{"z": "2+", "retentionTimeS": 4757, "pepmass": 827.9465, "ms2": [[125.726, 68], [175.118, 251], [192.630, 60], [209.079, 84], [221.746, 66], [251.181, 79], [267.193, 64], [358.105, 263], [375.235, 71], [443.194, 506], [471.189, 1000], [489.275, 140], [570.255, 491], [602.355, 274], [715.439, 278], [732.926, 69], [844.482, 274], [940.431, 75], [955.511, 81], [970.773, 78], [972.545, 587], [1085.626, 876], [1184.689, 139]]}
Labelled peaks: 471.189 b4; 1085.626 y9; 972.545 y8; 443.194 a4; 570.255 b5; 715.439 y6; 602.355 y5; 844.482 y7; 358.105 b3; 175.118 y1; 489.275 y4; 1184.689 y10; 955.511 y8-NH3; 940.431 b8; 375.235 y3
Potential peptides:
  C[Pyro-carbamidomethyl]VDLVIQELINTVR | 70%
Neutral mass: 1653.878 Da

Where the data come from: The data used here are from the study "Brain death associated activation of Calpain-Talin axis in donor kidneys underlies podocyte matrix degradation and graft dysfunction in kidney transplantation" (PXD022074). The sample was taken from Homo sapiens. Conditions of this sample: run type: fraction series; material: kidney cortex biopsy, pooled; fraction: gel slice 07. The proteins underwent trypsin digestion. The experiment used Q Exactive HF as its mass spectrometer.